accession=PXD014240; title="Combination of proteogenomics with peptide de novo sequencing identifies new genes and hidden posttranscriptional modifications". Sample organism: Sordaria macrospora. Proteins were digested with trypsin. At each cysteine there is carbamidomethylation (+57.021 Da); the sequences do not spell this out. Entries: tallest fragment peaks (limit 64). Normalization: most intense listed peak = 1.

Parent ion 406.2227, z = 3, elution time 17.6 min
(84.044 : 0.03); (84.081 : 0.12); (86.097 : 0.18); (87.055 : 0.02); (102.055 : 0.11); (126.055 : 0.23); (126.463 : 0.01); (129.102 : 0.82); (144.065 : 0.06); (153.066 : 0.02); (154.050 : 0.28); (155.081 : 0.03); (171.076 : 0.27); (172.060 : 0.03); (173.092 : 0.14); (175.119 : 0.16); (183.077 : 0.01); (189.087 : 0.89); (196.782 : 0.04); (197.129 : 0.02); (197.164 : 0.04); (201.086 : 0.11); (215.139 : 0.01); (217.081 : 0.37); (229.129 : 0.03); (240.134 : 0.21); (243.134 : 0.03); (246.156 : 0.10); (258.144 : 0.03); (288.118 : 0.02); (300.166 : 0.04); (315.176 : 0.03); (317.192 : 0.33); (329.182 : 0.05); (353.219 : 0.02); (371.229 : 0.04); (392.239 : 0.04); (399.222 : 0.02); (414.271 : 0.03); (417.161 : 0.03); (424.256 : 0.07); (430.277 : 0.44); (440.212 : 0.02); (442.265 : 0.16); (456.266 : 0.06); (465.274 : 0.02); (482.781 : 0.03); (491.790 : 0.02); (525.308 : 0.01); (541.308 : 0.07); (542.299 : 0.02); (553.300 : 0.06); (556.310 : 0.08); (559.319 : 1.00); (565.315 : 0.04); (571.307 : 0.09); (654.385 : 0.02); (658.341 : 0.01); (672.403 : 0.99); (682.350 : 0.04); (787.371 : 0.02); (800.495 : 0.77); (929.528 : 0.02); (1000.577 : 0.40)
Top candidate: SEAEKIEIAAR - 0.99
Monoisotopic mass: 1215.6459 Da; Mass error: +0.3 ppm; Share of listed intensity explained: 75%; Source protein: GRIP domain-containing protein (SMACR_06837, A0A8S8ZL06); Protein's organism: Sordaria macrospora; Order taken from the database: none
Peak assignments: 175.119: y1; 246.156: y2; 317.192: y3; 430.277: y4; 559.319: y5; 672.403: y6; 800.495: y7; 465.274: y8 2+; 1000.577: y9; 565.315: y10 2+; 217.081: b2; 288.118: b3; 417.161: b4; 658.341: b6; 229.129: y2-NH3; 300.166: y3-NH3; 541.308: y5-H2O; 392.239: y7-NH3 2+; 456.266: y8-H2O 2+; 491.790: y9-H2O 2+; 556.310: y10-H2O 2+; 189.087: a2; 173.092: EA-CO internal; 183.077: EA-H2O internal; 201.086: EA internal; 215.139: IE-CO internal; 240.134: EK-H2O internal; 243.134: IE internal; 258.144: EK internal; 329.182: AEK internal; 353.219: EKI-H2O internal; 371.229: EKI internal; 442.265: AEKI internal; 84.044: immonium E-H2O; 84.081: immonium K-NH3; 86.097: immonium L/I; 102.055: immonium E